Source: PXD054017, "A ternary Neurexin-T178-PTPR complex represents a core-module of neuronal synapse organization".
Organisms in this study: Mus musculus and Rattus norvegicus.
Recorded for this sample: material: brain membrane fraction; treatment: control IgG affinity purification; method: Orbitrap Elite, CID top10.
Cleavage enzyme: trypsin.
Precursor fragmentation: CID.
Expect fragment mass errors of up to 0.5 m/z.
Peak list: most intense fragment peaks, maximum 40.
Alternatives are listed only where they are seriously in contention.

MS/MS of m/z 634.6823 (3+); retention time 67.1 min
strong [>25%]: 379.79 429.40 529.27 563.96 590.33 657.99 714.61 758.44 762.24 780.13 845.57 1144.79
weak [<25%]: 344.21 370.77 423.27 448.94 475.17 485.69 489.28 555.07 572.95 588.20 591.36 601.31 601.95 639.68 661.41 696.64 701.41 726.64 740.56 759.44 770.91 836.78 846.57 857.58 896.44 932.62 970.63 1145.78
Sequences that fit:
- VEFVLSVAGEIIGLGNVW - 0.60
Neutral mass: 1901.025 Da
Matched peaks:
* 475.17 = y4 or b4
* 563.96 = b11-H2O++
* 572.95 = b11++
* 588.20 = y5 or b5
* 657.99 = b13++
* 714.61 = b14++
* 758.44 = y7
* 759.44 = y7 isotope
* 845.57 = b8
* 846.57 = b8 isotope
* 1144.79 = b11
* 1145.78 = b11 isotope